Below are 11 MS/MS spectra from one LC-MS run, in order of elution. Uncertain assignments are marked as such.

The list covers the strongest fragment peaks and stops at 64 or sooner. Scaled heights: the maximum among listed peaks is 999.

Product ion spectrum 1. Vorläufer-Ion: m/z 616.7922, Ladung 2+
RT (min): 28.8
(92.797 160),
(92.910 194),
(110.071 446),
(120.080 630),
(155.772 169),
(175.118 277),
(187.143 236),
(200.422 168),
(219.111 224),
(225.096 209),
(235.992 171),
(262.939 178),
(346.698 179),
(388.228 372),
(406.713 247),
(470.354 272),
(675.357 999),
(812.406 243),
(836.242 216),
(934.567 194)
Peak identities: 175.118 -> y1, 388.228 -> y4, 675.357 -> y7, 812.406 -> y8, 406.713 -> y8^2+, 219.111 -> b2, 225.096 -> int(SH), 110.071 -> imm(H), 120.080 -> imm(F)
Best hit: FADSHGMVGVGR
Match confidence: 0.90
Precursor error: -5.6 ppm
Precursor neutral mass: 1231.570 Da

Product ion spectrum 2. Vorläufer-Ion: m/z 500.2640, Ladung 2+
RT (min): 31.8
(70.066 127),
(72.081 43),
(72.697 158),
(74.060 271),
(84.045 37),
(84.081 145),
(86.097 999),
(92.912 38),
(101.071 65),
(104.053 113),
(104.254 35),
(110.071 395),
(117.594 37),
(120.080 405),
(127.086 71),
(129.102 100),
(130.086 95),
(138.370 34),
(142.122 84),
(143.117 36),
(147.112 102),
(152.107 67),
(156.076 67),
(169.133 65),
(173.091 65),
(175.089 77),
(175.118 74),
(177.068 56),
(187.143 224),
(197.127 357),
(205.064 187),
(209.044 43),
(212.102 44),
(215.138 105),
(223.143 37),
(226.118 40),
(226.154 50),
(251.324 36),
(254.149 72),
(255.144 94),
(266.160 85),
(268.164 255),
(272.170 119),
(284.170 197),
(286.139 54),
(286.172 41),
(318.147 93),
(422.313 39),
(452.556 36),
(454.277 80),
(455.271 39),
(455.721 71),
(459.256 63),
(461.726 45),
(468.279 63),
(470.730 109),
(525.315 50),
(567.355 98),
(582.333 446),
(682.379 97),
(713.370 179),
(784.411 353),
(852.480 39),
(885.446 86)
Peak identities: 147.112 -> y1, 284.170 -> y2, 454.277 -> y4, 567.355 -> y5, 682.379 -> y6, 852.480 -> y8, 205.064 -> b2, 318.147 -> b3, 129.102 -> y1-18, 130.086 -> y1-17, 266.160 -> y2-18, 254.149 -> b3-64, 177.068 -> a2, 286.139 -> int(GLD), 84.081 -> imm(K-17), 86.097 -> imm(L/I), 104.053 -> imm(M), 110.071 -> imm(H)
Best hit: M[+15.9949]GLDIGLHK
Match confidence: 0.99
Precursor error: -8.5 ppm
Precursor neutral mass: 998.513 Da
Apparently also in the isolation window: LTAMGGPVPR (2+, m/z 499.77): 175.118 -> y1, 215.138 -> b2, 272.170 -> y2, 525.315 -> y5, 582.333 -> y6, 713.370 -> y7, 784.411 -> y8

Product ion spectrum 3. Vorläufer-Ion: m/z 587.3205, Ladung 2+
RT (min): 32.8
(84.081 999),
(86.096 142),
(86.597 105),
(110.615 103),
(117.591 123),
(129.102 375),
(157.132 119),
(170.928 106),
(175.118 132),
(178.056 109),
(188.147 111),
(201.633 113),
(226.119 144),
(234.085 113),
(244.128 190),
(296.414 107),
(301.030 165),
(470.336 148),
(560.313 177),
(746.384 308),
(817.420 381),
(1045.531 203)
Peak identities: 175.118 -> y1, 560.313 -> y5, 746.384 -> y6, 817.420 -> y7, 1045.531 -> y9, 244.128 -> b2, 226.119 -> b2-18, 84.081 -> imm(K-17), 86.096 -> imm(L/I)
Best hit: KDIAWGSQIR
Match confidence: 0.99
Precursor error: -3.2 ppm
Precursor neutral mass: 1172.626 Da

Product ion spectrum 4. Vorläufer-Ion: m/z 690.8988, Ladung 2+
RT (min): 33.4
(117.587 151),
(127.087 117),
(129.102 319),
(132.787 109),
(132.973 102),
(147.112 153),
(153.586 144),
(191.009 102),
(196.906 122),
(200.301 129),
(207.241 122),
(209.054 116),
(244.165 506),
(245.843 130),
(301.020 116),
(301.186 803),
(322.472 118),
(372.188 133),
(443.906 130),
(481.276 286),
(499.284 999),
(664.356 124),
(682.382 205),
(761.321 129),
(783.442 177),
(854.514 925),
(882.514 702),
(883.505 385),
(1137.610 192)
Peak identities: 147.112 -> y1, 244.165 -> y2, 301.186 -> y3, 499.284 -> y5, 783.442 -> b7, 882.514 -> b8, 129.102 -> y1-18, 481.276 -> y5-18, 854.514 -> a8, 682.382 -> prec-17^2+
Best hit: RTNVQLAVPTGPK
Match confidence: 0.90
Precursor error: -3.9 ppm
Precursor neutral mass: 1379.783 Da

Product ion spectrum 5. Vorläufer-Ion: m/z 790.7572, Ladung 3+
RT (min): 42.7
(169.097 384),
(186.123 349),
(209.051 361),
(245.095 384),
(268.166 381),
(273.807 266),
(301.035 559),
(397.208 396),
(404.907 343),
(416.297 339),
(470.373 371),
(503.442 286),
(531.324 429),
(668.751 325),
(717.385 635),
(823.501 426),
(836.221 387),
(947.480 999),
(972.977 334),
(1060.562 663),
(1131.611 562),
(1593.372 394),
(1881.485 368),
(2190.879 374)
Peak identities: 416.297 -> y3, 531.324 -> y4, 717.385 -> y6, 947.480 -> y8, 1060.562 -> y9, 823.501 -> b8, 268.166 -> int(PAV), 397.208 -> int(PAVE)
Best hit: KIGKPAVEPM[+15.9949]ATALTEADDRLK
Match confidence: 0.90
Precursor error: -5.3 ppm
Precursor neutral mass: 2369.250 Da

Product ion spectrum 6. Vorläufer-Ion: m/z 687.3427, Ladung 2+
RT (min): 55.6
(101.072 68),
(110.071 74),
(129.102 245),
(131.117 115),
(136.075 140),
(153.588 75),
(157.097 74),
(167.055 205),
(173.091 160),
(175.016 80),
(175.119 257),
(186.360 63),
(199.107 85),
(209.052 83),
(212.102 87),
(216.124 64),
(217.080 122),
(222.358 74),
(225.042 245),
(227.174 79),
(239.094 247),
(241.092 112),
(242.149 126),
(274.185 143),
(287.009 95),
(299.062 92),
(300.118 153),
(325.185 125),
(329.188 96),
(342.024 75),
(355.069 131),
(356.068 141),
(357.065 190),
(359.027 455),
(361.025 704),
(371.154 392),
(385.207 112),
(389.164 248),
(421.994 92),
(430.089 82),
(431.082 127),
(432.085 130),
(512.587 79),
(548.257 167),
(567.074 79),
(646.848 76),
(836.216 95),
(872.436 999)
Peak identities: 175.119 -> y1, 548.257 -> y6, 872.436 -> y9, 173.091 -> b2, 389.164 -> b4, 371.154 -> b4-18, 325.185 -> int(IPN)
Best hit: ATDTIPNIMGGAGR
Match confidence: 0.90
Precursor error: -4.4 ppm
Precursor neutral mass: 1372.671 Da

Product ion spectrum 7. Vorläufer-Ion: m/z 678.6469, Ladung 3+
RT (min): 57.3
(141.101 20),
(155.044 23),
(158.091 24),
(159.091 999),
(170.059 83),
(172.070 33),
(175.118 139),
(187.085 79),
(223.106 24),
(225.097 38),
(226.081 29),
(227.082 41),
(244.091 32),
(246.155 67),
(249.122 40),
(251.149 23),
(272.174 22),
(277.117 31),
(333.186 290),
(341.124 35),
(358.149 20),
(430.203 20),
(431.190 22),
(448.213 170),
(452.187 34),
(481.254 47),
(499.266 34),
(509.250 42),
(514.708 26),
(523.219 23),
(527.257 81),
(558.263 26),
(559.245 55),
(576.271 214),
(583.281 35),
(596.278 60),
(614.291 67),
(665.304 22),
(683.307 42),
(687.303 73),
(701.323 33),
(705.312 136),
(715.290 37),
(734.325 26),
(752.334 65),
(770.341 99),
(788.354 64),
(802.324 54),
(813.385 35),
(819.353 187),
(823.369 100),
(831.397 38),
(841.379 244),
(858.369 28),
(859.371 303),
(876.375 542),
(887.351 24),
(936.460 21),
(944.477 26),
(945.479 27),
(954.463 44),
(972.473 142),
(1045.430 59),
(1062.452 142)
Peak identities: 175.118 -> y1, 246.155 -> y2, 333.186 -> y3, 448.213 -> y4, 576.271 -> y5, 705.312 -> y6, 819.353 -> y7, 876.375 -> y8, 1062.452 -> y9, 277.117 -> b2, 527.257 -> b4, 614.291 -> b5, 701.323 -> b6, 788.354 -> b7, 430.203 -> b8^2+, 972.473 -> b9, 158.091 -> y1-17, 431.190 -> y4-17, 558.263 -> y5-18, 559.245 -> y5-17, 687.303 -> y6-18, 802.324 -> y7-17, 858.369 -> y8-18, 1045.430 -> y9-17, 523.219 -> y9-17^2+, 509.250 -> b4-18, 596.278 -> b5-18, 683.307 -> b6-18, 770.341 -> b7-18, 841.379 -> b8-18, 954.463 -> b9-18, 249.122 -> a2, 499.266 -> a4, 944.477 -> a9, 172.070 -> int(GN), 225.097 -> int(HS), 226.081 -> int(NE-18), 244.091 -> int(NE), 251.149 -> int(LH), 358.149 -> int(WGN), 159.091 -> imm(W), 945.479 -> a9 M+1
Best hit: EFLHSSSALWGNEQDSAR
Match confidence: 0.99
Precursor error: -2.5 ppm
Precursor neutral mass: 2032.919 Da

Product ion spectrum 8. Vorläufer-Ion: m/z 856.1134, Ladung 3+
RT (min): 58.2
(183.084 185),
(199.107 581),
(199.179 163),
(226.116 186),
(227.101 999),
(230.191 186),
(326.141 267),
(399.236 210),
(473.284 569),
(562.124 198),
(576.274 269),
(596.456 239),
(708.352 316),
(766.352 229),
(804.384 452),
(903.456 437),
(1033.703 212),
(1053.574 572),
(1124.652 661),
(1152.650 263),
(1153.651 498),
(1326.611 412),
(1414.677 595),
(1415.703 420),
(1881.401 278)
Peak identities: 576.274 -> y6, 804.384 -> y8, 903.456 -> y9, 1414.677 -> y15, 1053.574 -> b10, 1152.650 -> b11, 199.179 -> a2, 1124.652 -> a11
Best hit: LLRPANYPAGVPGNGSVVVESAGGER
Match confidence: 0.60
Precursor neutral mass: 2565.318 Da

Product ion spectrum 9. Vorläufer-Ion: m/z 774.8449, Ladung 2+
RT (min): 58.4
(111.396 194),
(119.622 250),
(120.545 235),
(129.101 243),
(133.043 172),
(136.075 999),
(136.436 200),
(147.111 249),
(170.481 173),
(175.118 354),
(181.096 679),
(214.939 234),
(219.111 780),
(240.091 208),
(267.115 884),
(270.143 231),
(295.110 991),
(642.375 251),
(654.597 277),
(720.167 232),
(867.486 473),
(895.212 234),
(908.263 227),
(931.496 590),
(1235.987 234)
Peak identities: 147.111 -> y1, 931.496 -> y8, 295.110 -> b2, 129.101 -> y1-18, 267.115 -> a2, 133.043 -> imm(C(cam)), 136.075 -> imm(Y)
Best hit: YMYC[+57.0215]PQGM[+15.9949]LELK
Match confidence: 0.90
Precursor error: -4.5 ppm
Precursor neutral mass: 1547.675 Da

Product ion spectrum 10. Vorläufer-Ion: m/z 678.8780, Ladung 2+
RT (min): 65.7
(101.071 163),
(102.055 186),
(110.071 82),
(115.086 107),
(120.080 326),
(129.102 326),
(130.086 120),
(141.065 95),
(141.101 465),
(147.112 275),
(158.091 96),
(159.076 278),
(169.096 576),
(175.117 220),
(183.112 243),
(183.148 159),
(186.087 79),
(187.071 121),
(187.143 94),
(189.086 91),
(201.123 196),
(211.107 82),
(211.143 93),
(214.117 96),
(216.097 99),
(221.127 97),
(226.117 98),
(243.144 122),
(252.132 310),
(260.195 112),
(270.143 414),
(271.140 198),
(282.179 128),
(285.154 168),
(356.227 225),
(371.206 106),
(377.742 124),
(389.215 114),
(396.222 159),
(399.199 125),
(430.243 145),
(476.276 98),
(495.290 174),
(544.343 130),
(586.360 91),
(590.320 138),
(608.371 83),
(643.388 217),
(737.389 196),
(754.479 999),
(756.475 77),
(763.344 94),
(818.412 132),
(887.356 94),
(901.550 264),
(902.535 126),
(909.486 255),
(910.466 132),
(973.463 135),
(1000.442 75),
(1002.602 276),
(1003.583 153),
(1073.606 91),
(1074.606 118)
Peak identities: 147.112 -> y1, 260.195 -> y2, 544.343 -> y5, 754.479 -> y7, 377.742 -> y7^2+, 901.550 -> y8, 1002.602 -> y9, 187.071 -> b2, 129.102 -> y1-18, 130.086 -> y1-17, 159.076 -> a2, 252.132 -> int(PAT-18), 270.143 -> int(PAT), 285.154 -> int(GQV), 396.222 -> int(PLGQ), 495.290 -> int(PLGQV), 608.371 -> int(PLGQVI), 101.071 -> imm(Q), 102.055 -> imm(E), 120.080 -> imm(F)
Best hit: GEPATFPLGQVIK
Match confidence: 0.99
Precursor error: -2.5 ppm
Precursor neutral mass: 1355.741 Da

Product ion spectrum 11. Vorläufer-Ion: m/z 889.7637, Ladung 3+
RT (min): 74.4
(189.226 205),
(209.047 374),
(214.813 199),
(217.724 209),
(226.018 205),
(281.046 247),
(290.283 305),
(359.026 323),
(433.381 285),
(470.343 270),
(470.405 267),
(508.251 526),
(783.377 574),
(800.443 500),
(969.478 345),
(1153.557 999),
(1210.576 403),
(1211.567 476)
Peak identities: 508.251 -> y4, 783.377 -> y6, 969.478 -> y8, 1153.557 -> y10, 1210.576 -> y11
Best hit: KSEQPLSLSAEEGTGPSSVFQFEGR
Match confidence: 0.60
Precursor neutral mass: 2666.269 Da

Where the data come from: Source organism: Nitrospira moscoviensis. Sample conditions: run type: fraction series; strain: M-1; genome: NZ_CP011801.1; material: cells; medium: NOB mineral salts medium with nitrite; setting: membrane bioreactor, steady state; extract: soluble protein fraction, high pH reversed-phase fractionated; fraction: high pH fraction 5. Enzyme used for proteolysis: trypsin. The instrument in this experiment was Q Exactive.